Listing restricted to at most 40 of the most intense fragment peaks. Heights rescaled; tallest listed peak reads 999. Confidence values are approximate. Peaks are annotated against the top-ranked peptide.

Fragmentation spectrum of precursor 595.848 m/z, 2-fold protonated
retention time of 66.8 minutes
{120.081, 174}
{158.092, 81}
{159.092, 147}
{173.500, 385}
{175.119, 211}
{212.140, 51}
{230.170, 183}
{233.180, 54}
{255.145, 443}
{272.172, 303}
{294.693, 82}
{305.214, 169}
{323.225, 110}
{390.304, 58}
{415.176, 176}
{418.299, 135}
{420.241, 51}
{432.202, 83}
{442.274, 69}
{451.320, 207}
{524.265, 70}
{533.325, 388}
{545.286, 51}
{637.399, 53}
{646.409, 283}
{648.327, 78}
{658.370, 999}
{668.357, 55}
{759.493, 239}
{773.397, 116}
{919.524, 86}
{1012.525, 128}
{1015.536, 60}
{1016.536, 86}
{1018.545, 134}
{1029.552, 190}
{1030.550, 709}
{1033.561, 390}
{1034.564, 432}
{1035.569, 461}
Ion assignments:
mz,ion
175.119,y_1 +R
272.172,y_2 +P
432.202,y_3 +C(cam)
545.286,y_4 +I
658.370,y_5 +I
773.397,y_6 +D
418.299,b_1 +(tmtpro)-L
533.325,b_2 +D
646.409,b_3 +I
759.493,b_4 +I
919.524,b_5 +C(cam)
158.092,y_1-NH3
255.145,y_2-NH3
415.176,y_3-NH3
390.304,a_1
305.214,whole tag
Interpretation: (tmtpro)-LDIIC(cam)PR, weak, 50%; alternatively (tmtpro)-LDLLC(cam)PR, weak, 50%
Neutral mass: 1189.681 Da

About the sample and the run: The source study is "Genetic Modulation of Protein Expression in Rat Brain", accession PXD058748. The sample is from Rattus norvegicus. Experimental condition: material: whole brain. Cleaved with trypsin. Fragmentation: HCD; instrument: Orbitrap Fusion.